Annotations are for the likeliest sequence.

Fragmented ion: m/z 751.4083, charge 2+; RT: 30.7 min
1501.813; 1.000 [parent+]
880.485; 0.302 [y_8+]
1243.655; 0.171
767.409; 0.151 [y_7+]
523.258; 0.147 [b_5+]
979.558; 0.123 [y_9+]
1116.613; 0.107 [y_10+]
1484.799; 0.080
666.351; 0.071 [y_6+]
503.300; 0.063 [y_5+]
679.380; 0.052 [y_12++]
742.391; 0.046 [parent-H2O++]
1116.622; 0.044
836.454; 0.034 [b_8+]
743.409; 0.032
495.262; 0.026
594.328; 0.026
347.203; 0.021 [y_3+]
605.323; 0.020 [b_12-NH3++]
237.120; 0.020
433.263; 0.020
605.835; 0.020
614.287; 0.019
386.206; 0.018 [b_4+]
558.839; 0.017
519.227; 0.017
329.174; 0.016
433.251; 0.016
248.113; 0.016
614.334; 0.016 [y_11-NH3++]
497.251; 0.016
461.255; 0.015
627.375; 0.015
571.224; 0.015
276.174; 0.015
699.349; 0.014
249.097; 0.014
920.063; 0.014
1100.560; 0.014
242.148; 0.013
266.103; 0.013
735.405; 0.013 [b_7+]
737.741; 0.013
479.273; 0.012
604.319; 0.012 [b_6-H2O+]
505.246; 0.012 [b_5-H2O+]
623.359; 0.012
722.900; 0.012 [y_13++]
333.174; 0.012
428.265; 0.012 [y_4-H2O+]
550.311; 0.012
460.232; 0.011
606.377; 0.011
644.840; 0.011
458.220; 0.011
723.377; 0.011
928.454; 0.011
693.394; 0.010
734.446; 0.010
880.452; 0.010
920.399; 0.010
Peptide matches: {"GSIQHVLTYGVATR": 0.99}
Molecular formula: C66H108N20O20; Calculated monoisotopic mass: 1500.8049 Da; Precursor error: -1.9 ppm; Cleavages seen: 9 of 13; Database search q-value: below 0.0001; Protein's organism: Caulobacter vibrioides; Measured neutral mass: 1500.802 Da; Stretches of unproven order: I3-Q4, G10-V11, A12-R14

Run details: Source species: Caulobacter vibrioides NA1000. The digesting enzyme was trypsin. MS used: timsTOF Pro.